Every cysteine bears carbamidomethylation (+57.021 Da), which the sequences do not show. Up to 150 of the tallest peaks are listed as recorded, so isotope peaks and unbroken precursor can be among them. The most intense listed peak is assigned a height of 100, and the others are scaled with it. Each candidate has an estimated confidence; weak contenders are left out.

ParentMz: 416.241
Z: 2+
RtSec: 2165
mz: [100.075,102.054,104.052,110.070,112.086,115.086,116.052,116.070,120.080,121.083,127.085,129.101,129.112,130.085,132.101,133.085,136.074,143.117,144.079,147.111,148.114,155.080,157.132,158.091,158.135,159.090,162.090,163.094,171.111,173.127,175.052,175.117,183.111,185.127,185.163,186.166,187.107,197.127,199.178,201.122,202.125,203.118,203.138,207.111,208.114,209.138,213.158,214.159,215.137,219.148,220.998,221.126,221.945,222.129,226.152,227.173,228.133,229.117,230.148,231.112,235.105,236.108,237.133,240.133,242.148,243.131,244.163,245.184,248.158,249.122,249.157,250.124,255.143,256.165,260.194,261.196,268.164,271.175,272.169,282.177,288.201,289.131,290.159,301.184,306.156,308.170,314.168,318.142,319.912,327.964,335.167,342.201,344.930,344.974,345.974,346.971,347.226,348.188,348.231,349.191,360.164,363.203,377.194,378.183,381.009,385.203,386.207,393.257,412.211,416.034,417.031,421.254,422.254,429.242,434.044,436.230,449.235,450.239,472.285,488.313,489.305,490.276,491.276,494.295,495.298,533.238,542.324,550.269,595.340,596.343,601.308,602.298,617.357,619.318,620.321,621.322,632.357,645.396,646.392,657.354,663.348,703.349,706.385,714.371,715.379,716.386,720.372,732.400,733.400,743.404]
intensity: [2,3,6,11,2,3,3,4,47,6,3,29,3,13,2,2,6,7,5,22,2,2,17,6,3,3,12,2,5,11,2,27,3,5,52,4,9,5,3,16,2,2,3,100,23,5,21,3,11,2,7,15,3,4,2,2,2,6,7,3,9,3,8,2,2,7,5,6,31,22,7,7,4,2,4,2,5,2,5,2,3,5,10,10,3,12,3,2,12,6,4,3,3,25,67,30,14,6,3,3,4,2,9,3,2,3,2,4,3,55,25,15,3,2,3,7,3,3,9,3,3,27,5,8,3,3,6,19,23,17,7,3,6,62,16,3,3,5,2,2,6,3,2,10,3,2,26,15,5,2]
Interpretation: VLEIAMR (99%)
Chemical formula: C36H66N10O10S | Bonds covered: 6 of 6 | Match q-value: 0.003 | Measured neutral mass: 830.467 Da | Residues whose order the peaks leave open: none
Peak annotations: Imm-E (102.05), Imm-M (104.05), Imm-R-17 (112.09), Imm-R (129.11), y1-17 (158.09), y1 (175.12), a2 (185.16), a2 13C (186.17), b2 (213.16), b2 13C (214.16), y2-17 (289.13), y2 (306.16), internal-EIA (314.17), b3 (342.20), y3-17 (360.16), y3 (377.19), y4 (490.28), y4 13C (491.28), y5-18 (601.31), y5 (619.32), y5 13C (620.32), y5 13C2 (621.32), b6 (657.35), y6 (732.40), y6 13C (733.40)

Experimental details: The proteins underwent trypsin digestion. The experiment used Q Exactive HF-X as its mass spectrometer.